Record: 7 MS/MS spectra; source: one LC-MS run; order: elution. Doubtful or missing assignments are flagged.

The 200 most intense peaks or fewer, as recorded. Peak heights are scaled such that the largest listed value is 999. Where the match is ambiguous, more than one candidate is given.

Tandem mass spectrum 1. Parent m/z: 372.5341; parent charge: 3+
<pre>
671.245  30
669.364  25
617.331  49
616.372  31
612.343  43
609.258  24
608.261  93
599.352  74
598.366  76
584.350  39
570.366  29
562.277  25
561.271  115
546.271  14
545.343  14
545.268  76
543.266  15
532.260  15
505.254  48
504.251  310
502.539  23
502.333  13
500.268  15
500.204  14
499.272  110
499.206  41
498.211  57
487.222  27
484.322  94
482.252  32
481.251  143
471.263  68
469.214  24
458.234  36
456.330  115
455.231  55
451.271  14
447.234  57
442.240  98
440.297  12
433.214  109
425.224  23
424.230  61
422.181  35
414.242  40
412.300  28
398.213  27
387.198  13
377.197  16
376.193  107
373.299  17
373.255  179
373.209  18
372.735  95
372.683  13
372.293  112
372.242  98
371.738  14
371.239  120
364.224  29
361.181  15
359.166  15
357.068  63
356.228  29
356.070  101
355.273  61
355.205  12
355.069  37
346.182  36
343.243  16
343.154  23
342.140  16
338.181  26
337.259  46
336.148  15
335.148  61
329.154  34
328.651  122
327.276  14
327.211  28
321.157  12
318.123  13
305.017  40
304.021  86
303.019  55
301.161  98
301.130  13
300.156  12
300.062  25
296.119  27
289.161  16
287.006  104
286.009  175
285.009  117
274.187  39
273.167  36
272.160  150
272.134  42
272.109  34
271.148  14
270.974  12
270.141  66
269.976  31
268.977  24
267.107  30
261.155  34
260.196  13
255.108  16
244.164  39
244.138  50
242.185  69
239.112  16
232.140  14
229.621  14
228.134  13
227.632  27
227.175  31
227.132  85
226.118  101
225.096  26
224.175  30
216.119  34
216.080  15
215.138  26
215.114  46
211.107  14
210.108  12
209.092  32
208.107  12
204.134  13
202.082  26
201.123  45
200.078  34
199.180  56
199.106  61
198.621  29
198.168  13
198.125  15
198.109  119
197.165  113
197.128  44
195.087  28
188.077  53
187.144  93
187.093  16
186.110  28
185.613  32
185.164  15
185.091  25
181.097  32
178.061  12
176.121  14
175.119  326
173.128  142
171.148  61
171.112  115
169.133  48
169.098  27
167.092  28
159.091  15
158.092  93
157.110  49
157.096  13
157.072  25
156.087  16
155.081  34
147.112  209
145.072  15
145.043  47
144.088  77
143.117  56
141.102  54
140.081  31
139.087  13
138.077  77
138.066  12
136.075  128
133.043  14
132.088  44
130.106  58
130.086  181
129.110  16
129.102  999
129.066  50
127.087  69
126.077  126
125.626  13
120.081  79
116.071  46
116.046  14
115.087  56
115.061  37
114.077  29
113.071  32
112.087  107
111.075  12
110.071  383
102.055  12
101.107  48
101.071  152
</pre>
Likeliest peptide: [Carbamidomethyl]-RSPTLGASNR - 25%
Peak annotations: 175.119 = y(1)+, 289.161 = y(2)+, 376.193 = y(3)+, 447.234 = y(4)+, 504.251 = y(5)+, 617.331 = y(6)+, 301.161 = b(2)+, 398.213 = b(3)+, 612.343 = b(5)+, 669.364 = b(6)+, 157.110 = y(1)-H2O+, 158.092 = y(1)-NH3+, 271.148 = y(2)-H2O+, 272.134 = y(2)-NH3+, 359.166 = y(3)-NH3+, 215.114 = y(4)-H2O++, 487.222 = y(5)-NH3+, 481.251 = b(4)-H2O+, 584.350 = a(5)+, 112.087 = imm R-NH3, 176.121 = y(1)+ isotope, 377.197 = y(3)+ isotope, 482.252 = b(4)-H2O+ isotope, 505.254 = y(5)+ isotope

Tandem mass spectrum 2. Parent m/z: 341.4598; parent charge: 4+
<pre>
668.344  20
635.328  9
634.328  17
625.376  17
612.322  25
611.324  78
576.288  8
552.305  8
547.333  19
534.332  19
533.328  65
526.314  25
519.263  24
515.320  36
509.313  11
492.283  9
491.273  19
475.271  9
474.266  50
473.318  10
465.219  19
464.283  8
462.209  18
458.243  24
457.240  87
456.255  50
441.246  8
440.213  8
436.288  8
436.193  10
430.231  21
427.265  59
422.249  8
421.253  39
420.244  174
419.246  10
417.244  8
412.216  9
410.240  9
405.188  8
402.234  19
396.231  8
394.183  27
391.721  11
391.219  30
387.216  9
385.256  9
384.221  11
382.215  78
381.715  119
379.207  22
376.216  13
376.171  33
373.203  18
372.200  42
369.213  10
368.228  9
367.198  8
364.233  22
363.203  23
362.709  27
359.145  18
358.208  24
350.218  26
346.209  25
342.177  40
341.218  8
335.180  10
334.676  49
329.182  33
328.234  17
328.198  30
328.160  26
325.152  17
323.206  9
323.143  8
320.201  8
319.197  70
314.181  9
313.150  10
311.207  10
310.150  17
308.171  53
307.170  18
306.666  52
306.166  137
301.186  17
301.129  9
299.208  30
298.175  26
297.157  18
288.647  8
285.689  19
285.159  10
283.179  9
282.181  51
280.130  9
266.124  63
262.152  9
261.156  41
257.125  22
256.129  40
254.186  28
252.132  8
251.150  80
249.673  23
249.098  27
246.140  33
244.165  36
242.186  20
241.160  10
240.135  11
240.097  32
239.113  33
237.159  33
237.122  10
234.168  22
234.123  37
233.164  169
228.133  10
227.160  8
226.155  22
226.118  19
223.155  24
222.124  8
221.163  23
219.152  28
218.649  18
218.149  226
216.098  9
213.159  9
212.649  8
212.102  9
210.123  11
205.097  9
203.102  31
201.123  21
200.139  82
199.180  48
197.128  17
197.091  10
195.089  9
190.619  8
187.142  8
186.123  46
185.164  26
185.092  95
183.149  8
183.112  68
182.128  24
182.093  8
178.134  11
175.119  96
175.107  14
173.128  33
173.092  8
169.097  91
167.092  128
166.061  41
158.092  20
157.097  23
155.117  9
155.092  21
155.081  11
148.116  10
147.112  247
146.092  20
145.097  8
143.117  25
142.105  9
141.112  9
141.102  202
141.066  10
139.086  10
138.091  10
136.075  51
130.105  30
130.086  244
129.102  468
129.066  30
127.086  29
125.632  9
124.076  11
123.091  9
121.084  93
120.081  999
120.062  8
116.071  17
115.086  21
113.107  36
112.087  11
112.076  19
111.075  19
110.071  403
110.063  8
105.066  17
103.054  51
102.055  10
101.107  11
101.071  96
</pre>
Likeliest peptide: [Carbamidomethyl]-LKQVLLHQQAK - 70% or LK[Carbamidomethyl]QVLLHQQAK - 5%
These differ only in where the modification sits.
Peak annotations under the best match: 147.112 = y(1)+, 218.149 = y(2)+, 346.209 = y(3)+, 474.266 = y(4)+, 611.324 = y(5)+, 306.166 = y(5)++, 362.709 = y(6)++, 419.246 = y(7)++, 299.208 = b(2)+, 427.265 = b(3)+, 509.313 = b(8)++, 129.102 = y(1)-H2O+, 130.086 = y(1)-NH3+, 200.139 = y(2)-H2O+, 201.123 = y(2)-NH3+, 328.198 = y(3)-H2O+, 329.182 = y(3)-NH3+, 456.255 = y(4)-H2O+, 457.240 = y(4)-NH3+, 282.181 = b(2)-NH3+, 141.102 = b(2)-H2O++, 410.240 = b(3)-NH3+, 311.207 = b(5)-H2O++, 143.117 = a(1)+, 328.160 = internal-QQA, 341.218 = internal-QVL, 364.233 = internal-LLH, 379.207 = internal-LHQ, 394.183 = internal-HQQ, 465.219 = internal-HQQA, 101.071 = imm Q, 101.107 = imm K, 110.071 = imm H, 111.075 = imm H isotope, 130.105 = y(1)-H2O+ isotope, 148.116 = y(1)+ isotope, 219.152 = y(2)+ isotope, 306.666 = y(5)++ isotope, 307.170 = y(5)++ 2nd isotope, 458.243 = y(4)-NH3+ isotope, 475.271 = y(4)+ isotope, 612.322 = y(5)+ isotope

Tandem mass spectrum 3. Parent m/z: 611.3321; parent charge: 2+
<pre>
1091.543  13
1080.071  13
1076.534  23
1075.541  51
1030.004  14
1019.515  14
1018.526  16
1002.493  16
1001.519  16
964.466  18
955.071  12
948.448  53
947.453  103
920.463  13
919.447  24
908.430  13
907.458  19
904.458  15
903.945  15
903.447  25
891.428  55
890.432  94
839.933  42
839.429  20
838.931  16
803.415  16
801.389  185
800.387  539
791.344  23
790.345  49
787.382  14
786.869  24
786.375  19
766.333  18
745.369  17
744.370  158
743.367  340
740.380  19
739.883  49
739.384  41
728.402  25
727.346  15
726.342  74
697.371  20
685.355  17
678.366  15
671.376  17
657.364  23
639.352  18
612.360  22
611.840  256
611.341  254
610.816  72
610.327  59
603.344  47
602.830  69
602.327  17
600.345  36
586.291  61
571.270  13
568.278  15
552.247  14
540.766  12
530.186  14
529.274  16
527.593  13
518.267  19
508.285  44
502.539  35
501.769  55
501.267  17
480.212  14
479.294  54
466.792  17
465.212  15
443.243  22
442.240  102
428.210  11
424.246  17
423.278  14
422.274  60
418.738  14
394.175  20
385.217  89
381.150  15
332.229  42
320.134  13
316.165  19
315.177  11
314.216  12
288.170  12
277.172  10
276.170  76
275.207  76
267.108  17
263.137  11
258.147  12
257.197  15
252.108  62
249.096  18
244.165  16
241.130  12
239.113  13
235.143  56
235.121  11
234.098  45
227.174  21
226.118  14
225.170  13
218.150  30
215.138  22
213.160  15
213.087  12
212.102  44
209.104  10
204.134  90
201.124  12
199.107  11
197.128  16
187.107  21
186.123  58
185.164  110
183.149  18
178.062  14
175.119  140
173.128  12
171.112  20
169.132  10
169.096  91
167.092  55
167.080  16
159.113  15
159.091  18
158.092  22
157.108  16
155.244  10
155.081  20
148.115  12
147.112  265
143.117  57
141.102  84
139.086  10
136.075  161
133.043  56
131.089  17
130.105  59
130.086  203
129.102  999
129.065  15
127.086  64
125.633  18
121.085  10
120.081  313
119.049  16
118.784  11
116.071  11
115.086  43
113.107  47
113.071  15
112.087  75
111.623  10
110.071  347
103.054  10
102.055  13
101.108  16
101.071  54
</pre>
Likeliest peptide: no confident match

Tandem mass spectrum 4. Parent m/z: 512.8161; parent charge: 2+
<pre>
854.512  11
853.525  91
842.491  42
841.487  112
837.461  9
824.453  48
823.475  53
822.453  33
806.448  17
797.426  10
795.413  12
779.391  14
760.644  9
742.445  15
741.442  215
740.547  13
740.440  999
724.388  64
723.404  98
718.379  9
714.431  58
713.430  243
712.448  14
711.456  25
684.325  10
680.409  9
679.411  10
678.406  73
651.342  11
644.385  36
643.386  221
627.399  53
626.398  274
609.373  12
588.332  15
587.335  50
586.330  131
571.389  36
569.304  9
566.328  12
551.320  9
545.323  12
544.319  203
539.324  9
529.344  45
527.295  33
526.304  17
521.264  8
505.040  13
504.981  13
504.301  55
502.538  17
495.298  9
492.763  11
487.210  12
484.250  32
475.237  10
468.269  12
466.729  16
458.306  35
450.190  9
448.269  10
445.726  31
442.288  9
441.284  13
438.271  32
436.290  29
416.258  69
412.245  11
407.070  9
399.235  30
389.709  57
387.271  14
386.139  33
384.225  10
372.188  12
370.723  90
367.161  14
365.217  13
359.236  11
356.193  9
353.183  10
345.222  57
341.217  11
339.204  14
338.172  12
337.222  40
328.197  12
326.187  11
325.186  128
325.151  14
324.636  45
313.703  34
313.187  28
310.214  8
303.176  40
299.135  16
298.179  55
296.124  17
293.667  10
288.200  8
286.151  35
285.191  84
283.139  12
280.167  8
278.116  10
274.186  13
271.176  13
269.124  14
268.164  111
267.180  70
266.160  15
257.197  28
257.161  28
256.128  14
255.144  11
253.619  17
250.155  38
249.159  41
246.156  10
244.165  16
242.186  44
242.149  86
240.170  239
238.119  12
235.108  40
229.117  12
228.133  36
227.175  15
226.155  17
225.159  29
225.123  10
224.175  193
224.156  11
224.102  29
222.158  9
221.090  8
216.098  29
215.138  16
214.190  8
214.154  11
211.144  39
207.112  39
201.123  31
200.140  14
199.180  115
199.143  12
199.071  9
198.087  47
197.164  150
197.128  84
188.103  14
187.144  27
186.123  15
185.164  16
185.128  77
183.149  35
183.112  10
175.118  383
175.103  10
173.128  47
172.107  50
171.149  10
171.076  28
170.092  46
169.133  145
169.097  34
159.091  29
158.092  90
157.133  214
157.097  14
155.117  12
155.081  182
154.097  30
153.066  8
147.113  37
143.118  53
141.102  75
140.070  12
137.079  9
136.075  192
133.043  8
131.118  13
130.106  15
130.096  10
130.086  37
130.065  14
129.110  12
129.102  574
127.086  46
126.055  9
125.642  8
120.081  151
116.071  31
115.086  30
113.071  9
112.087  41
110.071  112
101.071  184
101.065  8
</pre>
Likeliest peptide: [Carbamyl]-KLNIGPAIR - 65% or K[Carbamyl]LNIGPAIR - 25%
These differ only in where the modification sits.
Peak annotations under the best match: 175.118 = y(1)+, 288.200 = y(2)+, 359.236 = y(3)+, 257.161 = y(5)++, 626.398 = y(6)+, 313.703 = y(6)++, 740.440 = y(7)+, 370.723 = y(7)++, 853.525 = y(8)+, 172.107 = b(1)+, 285.191 = b(2)+, 399.235 = b(3)+, 158.092 = y(1)-NH3+, 271.176 = y(2)-NH3+, 609.373 = y(6)-NH3+, 267.180 = b(2)-H2O+, 268.164 = b(2)-NH3+, 325.186 = b(6)-NH3++, 257.197 = a(2)+, 504.301 = precursor-NH3++, 339.204 = internal-IGPA, 341.217 = internal-LNI, 112.087 = imm R-NH3, 627.399 = y(6)+ isotope, 741.442 = y(7)+ isotope, 742.445 = y(7)+ 2nd isotope

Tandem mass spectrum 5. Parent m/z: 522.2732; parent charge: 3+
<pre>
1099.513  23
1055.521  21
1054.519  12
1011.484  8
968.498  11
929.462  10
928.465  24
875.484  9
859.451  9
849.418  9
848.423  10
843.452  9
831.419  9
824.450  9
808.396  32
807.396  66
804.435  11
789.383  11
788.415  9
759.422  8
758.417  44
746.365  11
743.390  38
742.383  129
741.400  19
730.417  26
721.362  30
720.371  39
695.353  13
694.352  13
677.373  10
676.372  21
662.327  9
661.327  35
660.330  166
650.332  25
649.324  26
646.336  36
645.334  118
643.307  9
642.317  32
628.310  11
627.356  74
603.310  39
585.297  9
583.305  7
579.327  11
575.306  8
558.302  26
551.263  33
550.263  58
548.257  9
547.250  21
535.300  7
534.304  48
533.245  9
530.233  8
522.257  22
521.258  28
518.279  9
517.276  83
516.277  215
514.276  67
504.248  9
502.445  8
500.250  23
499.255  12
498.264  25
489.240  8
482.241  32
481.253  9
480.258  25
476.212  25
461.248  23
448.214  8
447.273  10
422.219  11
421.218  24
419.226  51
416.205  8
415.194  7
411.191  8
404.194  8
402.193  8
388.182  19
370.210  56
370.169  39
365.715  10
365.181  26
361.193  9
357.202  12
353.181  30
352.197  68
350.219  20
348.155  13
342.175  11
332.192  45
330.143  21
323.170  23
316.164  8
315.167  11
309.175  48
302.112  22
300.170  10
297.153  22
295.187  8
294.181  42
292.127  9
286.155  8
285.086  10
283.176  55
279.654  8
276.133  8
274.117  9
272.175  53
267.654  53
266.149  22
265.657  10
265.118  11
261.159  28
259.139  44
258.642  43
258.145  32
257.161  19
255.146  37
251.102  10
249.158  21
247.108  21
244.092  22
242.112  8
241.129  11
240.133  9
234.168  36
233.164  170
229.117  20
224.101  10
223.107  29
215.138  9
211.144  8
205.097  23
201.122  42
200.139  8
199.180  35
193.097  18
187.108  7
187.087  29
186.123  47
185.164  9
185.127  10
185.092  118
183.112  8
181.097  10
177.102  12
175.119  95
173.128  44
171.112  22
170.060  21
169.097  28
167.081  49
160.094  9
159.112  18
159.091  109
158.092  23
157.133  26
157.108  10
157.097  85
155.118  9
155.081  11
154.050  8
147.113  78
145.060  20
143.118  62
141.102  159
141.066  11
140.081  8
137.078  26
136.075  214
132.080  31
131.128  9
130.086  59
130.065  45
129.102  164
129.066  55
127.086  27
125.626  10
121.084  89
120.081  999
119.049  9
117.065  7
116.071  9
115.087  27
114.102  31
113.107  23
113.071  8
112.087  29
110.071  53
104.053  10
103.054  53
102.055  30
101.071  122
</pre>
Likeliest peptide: SPK[Carbamidomethyl]FQLFGSPSGQK - 40% or [Carbamidomethyl]-SPKFQLFGSPSGQK - 30%
These differ only in where the modification sits.
Peak annotations under the best match: 147.113 = y(1)+, 332.192 = y(3)+, 419.226 = y(4)+, 516.277 = y(5)+, 258.642 = y(5)++, 603.310 = y(6)+, 660.330 = y(7)+, 807.396 = y(8)+, 185.092 = b(2)+, 370.210 = b(3)+, 259.139 = b(4)++, 645.334 = b(5)+, 323.170 = b(5)++, 758.417 = b(6)+, 129.102 = y(1)-H2O+, 130.086 = y(1)-NH3+, 257.161 = y(2)-H2O+, 258.145 = y(2)-NH3+, 315.167 = y(3)-NH3+, 498.264 = y(5)-H2O+, 499.255 = y(5)-NH3+, 585.297 = y(6)-H2O+, 642.317 = y(7)-H2O+, 643.307 = y(7)-NH3+, 789.383 = y(8)-H2O+, 167.081 = b(2)-H2O+, 352.197 = b(3)-H2O+, 353.181 = b(3)-NH3+, 500.250 = b(4)-NH3+, 628.310 = b(5)-NH3+, 157.097 = a(2)+, 117.065 = internal-GS-CO, 145.060 = internal-GS, 177.102 = internal-FG-CO, 205.097 = internal-FG, 224.101 = internal-GSP-H2O, 233.164 = internal-LF-CO, 242.112 = internal-GSP, 261.159 = internal-LF, 274.117 = internal-FGS-H2O, 276.133 = internal-FQ, 283.176 = internal-PK[Carbamidomethyl], 292.127 = internal-FGS, 370.169 = internal-PSGQ, 461.248 = internal-K[Carbamidomethyl]FQ, 558.302 = internal-PK[Carbamidomethyl]FQ, 101.071 = imm Q, 120.081 = imm F, 121.084 = imm F isotope, 234.168 = internal-LF-CO isotope, 517.276 = y(5)+ isotope, 518.279 = y(5)+ 2nd isotope, 646.336 = b(5)+ isotope, 661.327 = y(7)+ isotope, 662.327 = y(7)+ 2nd isotope, 759.422 = b(6)+ isotope, 808.396 = y(8)+ isotope

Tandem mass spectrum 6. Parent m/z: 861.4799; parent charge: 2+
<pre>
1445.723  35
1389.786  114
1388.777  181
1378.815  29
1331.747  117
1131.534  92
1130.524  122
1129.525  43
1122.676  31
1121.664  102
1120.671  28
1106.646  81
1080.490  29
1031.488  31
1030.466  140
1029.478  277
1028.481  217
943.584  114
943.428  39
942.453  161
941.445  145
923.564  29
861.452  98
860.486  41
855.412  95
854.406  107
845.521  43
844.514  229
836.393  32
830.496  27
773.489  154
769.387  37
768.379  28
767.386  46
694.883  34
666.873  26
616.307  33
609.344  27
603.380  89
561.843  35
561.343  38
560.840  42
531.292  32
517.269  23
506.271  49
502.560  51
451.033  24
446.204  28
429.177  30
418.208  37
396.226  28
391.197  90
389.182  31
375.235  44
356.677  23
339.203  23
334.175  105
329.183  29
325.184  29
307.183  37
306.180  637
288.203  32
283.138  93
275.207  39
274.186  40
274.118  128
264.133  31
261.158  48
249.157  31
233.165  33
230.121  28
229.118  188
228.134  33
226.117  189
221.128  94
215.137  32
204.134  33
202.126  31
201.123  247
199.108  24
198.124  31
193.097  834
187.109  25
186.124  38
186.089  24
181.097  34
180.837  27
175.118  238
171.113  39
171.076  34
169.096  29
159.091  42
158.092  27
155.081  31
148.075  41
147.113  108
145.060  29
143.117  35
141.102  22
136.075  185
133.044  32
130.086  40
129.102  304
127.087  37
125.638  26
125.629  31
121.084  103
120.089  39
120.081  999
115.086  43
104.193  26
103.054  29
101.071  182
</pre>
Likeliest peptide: [Carbamidomethyl]-YLGPQYVAGITNLKK - 75%
Peak annotations: 147.113 = y(1)+, 275.207 = y(2)+, 603.380 = y(5)+, 773.489 = y(7)+, 844.514 = y(8)+, 943.584 = y(9)+, 1106.646 = y(10)+, 1331.747 = y(12)+, 1388.777 = y(13)+, 694.883 = y(13)++, 334.175 = b(2)+, 391.197 = b(3)+, 616.307 = b(5)+, 129.102 = y(1)-H2O+, 130.086 = y(1)-NH3+, 609.344 = y(11)-NH3++, 193.097 = a(1)+, 306.180 = a(2)+, 228.134 = internal-VAG, 283.138 = internal-GPQ, 329.183 = internal-ITN, 389.182 = internal-PQY, 446.204 = internal-GPQY, 101.071 = imm Q, 136.075 = imm Y, 307.183 = a(2)+ isotope, 845.521 = y(8)+ isotope, 1389.786 = y(13)+ isotope

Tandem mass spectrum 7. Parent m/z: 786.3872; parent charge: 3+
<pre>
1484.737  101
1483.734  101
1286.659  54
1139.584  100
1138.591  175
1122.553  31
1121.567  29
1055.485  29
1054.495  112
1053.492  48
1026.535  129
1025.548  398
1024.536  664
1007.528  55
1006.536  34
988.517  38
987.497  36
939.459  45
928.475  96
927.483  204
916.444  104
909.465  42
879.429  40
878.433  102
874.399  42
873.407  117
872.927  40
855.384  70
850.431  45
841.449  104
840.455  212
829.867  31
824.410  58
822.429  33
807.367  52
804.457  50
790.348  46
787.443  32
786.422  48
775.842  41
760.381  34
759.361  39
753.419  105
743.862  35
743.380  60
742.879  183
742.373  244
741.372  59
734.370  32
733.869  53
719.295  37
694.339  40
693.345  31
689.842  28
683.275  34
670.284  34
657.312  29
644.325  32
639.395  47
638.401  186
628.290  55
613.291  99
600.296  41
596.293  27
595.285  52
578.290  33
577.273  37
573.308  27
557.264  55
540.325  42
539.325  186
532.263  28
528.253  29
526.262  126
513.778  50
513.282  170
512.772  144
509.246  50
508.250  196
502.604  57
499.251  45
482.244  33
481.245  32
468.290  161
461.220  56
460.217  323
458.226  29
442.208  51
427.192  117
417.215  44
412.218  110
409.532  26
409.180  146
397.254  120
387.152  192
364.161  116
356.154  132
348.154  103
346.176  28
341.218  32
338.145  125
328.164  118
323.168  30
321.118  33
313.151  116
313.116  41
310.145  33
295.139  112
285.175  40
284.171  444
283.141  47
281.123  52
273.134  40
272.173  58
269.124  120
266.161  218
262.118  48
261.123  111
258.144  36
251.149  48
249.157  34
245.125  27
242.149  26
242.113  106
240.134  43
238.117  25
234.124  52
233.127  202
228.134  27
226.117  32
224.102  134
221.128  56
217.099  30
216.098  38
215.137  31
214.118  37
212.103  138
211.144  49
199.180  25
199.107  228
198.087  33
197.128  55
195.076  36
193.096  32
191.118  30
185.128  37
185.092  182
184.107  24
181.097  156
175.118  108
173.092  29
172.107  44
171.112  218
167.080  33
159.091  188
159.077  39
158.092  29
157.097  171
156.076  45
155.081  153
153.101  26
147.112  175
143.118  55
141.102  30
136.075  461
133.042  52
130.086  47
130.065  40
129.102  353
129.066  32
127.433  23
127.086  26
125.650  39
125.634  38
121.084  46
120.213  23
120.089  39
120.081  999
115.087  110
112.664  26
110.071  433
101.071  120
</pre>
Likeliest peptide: GGPGSAVSPYPTFNPSSDVAALHK with an M+1 precursor - 80%
Peak annotations: 147.112 = y(1)+, 284.171 = y(2)+, 397.254 = y(3)+, 468.290 = y(4)+, 539.325 = y(5)+, 638.401 = y(6)+, 753.419 = y(7)+, 840.455 = y(8)+, 927.483 = y(9)+, 1024.536 = y(10)+, 512.772 = y(10)++, 1138.591 = y(11)+, 1483.734 = y(14)+, 742.373 = y(14)++, 1121.567 = y(22)++, 212.103 = b(3)+, 269.124 = b(4)+, 356.154 = b(5)+, 427.192 = b(6)+, 526.262 = b(7)+, 613.291 = b(8)+, 873.407 = b(10)+, 129.102 = y(1)-H2O+, 130.086 = y(1)-NH3+, 266.161 = y(2)-H2O+, 412.218 = y(8)-NH3++, 909.465 = y(9)-H2O+, 1006.536 = y(10)-H2O+, 733.869 = y(14)-NH3++, 338.145 = b(5)-H2O+, 409.180 = b(6)-H2O+, 508.250 = b(7)-H2O+, 595.285 = b(8)-H2O+, 855.384 = b(10)-H2O+, 1053.492 = b(12)-H2O+, 184.107 = a(3)+, 127.086 = internal-GP-CO, 143.118 = internal-AV-CO, 155.081 = internal-GP, 157.097 = internal-SP-CO, 159.077 = internal-SA, 167.080 = internal-SP-H2O, 171.112 = internal-AV, 181.097 = internal-PT-H2O, 185.092 = internal-SP, 185.128 = internal-AL, 198.087 = internal-GSA-H2O, 199.107 = internal-PT, 216.098 = internal-GSA, 224.102 = internal-PGS-H2O, 233.127 = internal-PY-CO, 234.124 = internal-FN-CO, 240.134 = internal-SAV-H2O, 242.113 = internal-PGS, 242.149 = internal-VAA, 251.149 = internal-LH, 258.144 = internal-SAV, 261.123 = internal-PY, 262.118 = internal-FN, 313.151 = internal-PGSA, 328.164 = internal-PTF-H2O, 346.176 = internal-PTF, 348.154 = internal-SPY, 387.152 = internal-PSSD, 460.217 = internal-PTFN, 499.251 = internal-PGSAVS, 110.071 = imm H, 120.081 = imm F, 136.075 = imm Y, 121.084 = imm F isotope, 285.175 = y(2)+ isotope, 461.220 = internal-PTFN isotope, 540.325 = y(5)+ isotope, 596.293 = b(8)-H2O+ isotope, 734.370 = y(14)-NH3++ isotope, 742.879 = y(14)++ isotope, 743.380 = y(14)++ 2nd isotope, 1025.548 = y(10)+ isotope, 1054.495 = b(12)-H2O+ isotope, 1484.737 = y(14)+ isotope

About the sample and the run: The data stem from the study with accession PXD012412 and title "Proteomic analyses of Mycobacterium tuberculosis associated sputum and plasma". Species in the dataset: Mycobacterium tuberculosis and Homo sapiens. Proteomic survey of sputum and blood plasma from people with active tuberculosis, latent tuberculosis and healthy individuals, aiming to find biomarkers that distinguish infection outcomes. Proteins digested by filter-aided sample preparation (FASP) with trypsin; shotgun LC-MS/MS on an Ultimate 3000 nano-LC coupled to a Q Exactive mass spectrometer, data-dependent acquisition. Proteolysis was carried out with trypsin. The peptide ions were fragmented by HCD; the mass spectrometer was Q Exactive.